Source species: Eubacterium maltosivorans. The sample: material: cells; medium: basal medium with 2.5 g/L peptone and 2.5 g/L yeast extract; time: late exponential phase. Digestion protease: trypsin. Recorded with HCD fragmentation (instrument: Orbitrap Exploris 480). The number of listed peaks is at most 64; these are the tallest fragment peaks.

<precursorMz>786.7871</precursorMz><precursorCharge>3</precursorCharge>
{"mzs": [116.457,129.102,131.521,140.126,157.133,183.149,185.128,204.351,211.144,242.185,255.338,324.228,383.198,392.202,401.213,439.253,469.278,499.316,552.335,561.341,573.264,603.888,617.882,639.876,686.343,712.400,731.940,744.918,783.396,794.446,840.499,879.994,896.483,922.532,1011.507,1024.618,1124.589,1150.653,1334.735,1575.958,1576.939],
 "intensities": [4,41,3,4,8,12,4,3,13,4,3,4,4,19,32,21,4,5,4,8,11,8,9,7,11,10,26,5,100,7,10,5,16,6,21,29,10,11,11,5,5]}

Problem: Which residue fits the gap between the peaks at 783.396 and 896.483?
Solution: gap=113.087; residue=leucine or isoleucine (L/I); residue mass=113.084

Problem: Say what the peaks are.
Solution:
m/z 401.21: y3
m/z 573.26: y5
m/z 686.34: y6
m/z 783.40: y7
m/z 392.20: y7(2+)
m/z 896.48: y8
m/z 1011.51: y9
m/z 1124.59: y10
m/z 1334.74: y12
m/z 185.13: b2
m/z 1024.62: b9
m/z 561.34: b10(2+)
m/z 617.88: b11(2+)
m/z 731.94: b13(2+)
m/z 1575.96: b14
m/z 383.20: y3-H2O
m/z 552.34: b10-H2O(2+)
m/z 157.13: a2
m/z 183.15: internal LP-CO
m/z 211.14: internal LP
m/z 242.19: internal LK
m/z 324.23: internal ILP
m/z 439.25: internal PLLD
m/z 712.40: internal PMKEIL

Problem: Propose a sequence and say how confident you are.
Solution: ALKPMKEILPLLDLPLGDPER
How sure: very strong

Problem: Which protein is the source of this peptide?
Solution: FAD/NAD(P)-binding oxidoreductase (CPZ25_014625, A0A4P9CA88), residues 378 to 398.

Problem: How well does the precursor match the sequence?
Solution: m/z calculated: 786.7870. Resulting error: +0.1 ppm.